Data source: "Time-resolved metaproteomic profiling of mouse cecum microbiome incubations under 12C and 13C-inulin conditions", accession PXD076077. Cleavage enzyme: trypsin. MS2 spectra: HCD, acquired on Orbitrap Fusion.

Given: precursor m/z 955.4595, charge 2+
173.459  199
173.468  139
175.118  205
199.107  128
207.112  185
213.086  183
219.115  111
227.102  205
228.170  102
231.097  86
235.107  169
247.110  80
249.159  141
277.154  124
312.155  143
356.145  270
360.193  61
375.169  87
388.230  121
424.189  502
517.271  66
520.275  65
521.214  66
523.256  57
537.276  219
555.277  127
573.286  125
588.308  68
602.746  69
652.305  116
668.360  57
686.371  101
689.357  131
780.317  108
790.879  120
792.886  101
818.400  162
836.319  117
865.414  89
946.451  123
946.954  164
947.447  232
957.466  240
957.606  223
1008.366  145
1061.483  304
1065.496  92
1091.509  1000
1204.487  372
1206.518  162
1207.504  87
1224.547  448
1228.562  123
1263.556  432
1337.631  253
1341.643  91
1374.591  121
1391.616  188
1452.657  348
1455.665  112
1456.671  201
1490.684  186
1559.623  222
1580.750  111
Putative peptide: ETVKDLYNEETAENVR
Match confidence: 99%
Mods: none | Calculated mass: 1908.9065 Da | Mass error: -1.1 ppm | Matched intensity: 33% | Bond coverage: 13 of 15 | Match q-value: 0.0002 | Precursor neutral mass: 1908.904 Da | Order not shown by the fragments: E1-T2, N14-V15
Assignments: 175.118 -> y1 +R | 388.230 -> y3 +NV | 517.271 -> y4 +E | 588.308 -> y5 +A | 689.357 -> y6 +T | 818.400 -> y7 +E | 947.447 -> y8 +E | 1061.483 -> y9 +N | 1224.547 -> y10 +Y | 1337.631 -> y11 +L | 1452.657 -> y12 +D | 1580.750 -> y13 +K | 790.879 -> y13²⁺ | 231.097 -> b2 +ET | 573.286 -> b5 +VKD | 686.371 -> b6 +L | 213.086 -> b2-H2O | 312.155 -> b3-H2O | 555.277 -> b5-H2O | 668.360 -> b6-H2O | 946.451 -> p-H2O²⁺ | 946.954 -> p-NH3²⁺ | 520.275 -> internal KDLY
Probable second peptide in the scan: AYIPEEPVGDAEDC[+57.0215]ADR [z=2] - 235.107 -> b2 | 521.214 -> y4 | 836.319 -> y7 | 1008.366 -> y9 | 1204.487 -> y11 | 1559.623 -> y14